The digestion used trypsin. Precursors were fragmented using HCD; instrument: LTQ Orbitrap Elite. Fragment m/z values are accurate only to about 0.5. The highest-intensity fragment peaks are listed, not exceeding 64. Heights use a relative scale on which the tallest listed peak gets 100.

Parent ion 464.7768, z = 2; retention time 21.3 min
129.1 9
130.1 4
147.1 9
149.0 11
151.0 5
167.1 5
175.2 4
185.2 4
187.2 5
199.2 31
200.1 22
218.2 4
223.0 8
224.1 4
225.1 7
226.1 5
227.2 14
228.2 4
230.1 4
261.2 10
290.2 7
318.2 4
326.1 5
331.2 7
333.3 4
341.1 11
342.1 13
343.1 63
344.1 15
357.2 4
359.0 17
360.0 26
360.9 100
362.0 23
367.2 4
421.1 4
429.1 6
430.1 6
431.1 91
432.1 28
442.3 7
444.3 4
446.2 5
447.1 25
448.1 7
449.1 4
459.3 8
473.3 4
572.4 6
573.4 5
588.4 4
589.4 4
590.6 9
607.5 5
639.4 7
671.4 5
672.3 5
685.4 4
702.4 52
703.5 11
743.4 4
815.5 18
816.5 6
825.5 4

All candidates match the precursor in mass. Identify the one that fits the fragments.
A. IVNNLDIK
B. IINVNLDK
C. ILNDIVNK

ILNDIVNK, labeled C. Matched b and y fragment ions: 3 for A, 6 for B and 9 for C.

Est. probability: 99%
Peaks accounted for:
- y(1), 147.1
- y(2), 261.2
- y(4), 473.3
- y(5), 588.4
- y(6), 702.4
- y(7), 815.5
- b(2), 227.2
- b(3), 341.1
- y(1)-H2O, 129.1
- y(3)-H2O, 342.1
- y(6)-NH3, 685.4
- a(2), 199.2
- y(6) iso1, 703.5
- y(7) iso1, 816.5